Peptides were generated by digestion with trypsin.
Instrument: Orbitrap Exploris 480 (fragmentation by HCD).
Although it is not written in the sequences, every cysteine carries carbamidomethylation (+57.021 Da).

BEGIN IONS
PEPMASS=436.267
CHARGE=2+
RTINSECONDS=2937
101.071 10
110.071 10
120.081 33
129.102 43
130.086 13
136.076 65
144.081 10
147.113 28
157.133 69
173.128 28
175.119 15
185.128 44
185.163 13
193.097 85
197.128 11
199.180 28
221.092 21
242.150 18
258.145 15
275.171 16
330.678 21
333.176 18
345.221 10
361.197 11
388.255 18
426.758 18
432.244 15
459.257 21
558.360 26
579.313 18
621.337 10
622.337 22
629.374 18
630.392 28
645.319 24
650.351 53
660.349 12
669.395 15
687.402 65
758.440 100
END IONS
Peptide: IAEGILQK - confident
Calculated mass: 870.5175 Da
Matched intensity: 42%
Bond coverage: 6 of 7
Precursor neutral mass: 870.519 Da
Stretches of unproven order: G4-I5
Ion assignments:
101.07,immonium Q
129.10,y1-18
130.09,y1-17
147.11,y1
157.13,a2
185.13,b2
258.15,y2-17
275.17,y2
388.26,y3
558.36,y5
669.40,y6-18
687.40,y6
758.44,y7